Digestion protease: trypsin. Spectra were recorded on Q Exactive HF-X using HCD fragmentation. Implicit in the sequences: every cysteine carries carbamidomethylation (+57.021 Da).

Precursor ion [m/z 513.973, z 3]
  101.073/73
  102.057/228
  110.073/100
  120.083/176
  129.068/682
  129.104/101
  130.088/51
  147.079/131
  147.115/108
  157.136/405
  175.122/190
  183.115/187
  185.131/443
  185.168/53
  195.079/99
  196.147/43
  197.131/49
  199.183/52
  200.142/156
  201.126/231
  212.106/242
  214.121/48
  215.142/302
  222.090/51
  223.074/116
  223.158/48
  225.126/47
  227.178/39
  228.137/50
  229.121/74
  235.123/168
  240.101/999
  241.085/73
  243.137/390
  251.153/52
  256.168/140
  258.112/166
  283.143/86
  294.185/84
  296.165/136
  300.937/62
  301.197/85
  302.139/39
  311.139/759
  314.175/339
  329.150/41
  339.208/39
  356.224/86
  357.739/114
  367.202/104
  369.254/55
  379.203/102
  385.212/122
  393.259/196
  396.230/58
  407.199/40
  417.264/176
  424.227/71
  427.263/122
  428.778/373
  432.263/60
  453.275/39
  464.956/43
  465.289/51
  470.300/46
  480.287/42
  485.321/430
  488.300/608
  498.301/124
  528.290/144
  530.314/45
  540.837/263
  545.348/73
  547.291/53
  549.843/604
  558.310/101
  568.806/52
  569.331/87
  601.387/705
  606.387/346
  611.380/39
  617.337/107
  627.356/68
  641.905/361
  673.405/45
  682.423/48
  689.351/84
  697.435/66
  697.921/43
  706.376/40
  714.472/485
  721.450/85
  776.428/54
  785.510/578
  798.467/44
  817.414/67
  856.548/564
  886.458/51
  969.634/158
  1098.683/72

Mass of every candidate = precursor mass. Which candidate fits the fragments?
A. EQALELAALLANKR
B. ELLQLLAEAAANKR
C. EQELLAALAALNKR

A fits best.

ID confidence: near certain, 99%
Ion assignments: 175.122 is y1, 417.264 is y3, 488.300 is y4, 601.387 is y5, 301.197 is y5(2+), 714.472 is y6, 357.739 is y6(2+), 785.510 is y7, 393.259 is y7(2+), 856.548 is y8, 428.778 is y8(2+), 969.634 is y9, 485.321 is y9(2+), 1098.683 is y10, 549.843 is y10(2+), 606.387 is y11(2+), 641.905 is y12(2+), 258.112 is b2, 329.150 is b3, 540.837 is y10-18(2+), 240.101 is b2-18, 241.085 is b2-17, 311.139 is b3-18, 424.227 is b4-18, 102.057 is a1, 157.136 is int(AL-28), 185.131 is int(AL), 199.183 is int(LL-28), 215.142 is int(LE-28), 225.126 is int(LE-18), 227.178 is int(LL), 243.137 is int(LE), 256.168 is int(LAA), 296.165 is int(ALE-18), 314.175 is int(ALE), 356.224 is int(LEL), 369.254 is int(LAAL), 385.212 is int(ELAA), 427.263 is int(ALEL), 101.073 is imm(Q)